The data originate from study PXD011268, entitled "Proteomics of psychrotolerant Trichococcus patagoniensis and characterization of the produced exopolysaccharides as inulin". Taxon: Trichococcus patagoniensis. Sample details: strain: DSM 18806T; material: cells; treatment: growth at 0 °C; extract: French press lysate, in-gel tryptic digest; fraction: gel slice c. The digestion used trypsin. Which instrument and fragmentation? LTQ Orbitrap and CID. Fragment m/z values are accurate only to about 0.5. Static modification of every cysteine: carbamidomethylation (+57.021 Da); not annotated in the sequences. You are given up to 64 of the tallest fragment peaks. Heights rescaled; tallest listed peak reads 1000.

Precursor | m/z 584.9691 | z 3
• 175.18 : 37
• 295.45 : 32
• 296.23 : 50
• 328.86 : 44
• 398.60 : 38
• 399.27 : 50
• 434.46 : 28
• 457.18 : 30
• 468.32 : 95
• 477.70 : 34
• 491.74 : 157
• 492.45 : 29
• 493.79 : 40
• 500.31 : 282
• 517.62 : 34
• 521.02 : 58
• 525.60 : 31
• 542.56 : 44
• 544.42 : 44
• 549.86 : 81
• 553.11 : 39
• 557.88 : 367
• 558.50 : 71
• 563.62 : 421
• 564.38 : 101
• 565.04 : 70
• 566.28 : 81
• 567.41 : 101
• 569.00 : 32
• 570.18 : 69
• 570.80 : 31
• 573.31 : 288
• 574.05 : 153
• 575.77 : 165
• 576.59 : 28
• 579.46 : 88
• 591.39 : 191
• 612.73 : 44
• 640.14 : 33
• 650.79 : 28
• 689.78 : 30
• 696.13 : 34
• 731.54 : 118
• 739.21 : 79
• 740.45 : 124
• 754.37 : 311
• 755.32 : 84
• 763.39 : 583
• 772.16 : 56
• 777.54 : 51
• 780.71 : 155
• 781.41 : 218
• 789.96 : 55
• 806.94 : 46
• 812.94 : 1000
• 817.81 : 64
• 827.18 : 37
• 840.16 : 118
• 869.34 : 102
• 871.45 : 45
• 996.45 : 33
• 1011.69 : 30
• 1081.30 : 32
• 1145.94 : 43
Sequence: KVM(ox)RPGQADYPGYVR, 99%
Modifications: oxidation on M3 | Precursor mass error: +4.4 ppm | Intensity explained: 51% | Bonds covered: 9 of 14 | Protein: Chorismate synthase (aroC, A0A2T5IN05) | Location: 99-113 | Order not shown by the fragments: R4-P5, G6-A8, P11-Y13
Assigned peaks:
ion	m/z
y1	175.18
y5	591.39
y6	754.37
y7	869.34
y10^2	563.62
y12^2	689.78
y13^2	763.39
y14^2	812.94
b9^2	500.31
b13^2	740.45
b14^2	789.96
b13-H2O^2	731.54
b14-H2O^2	780.71
b9-NH3^2 or b9-H2O^2	491.74
y6+i	755.32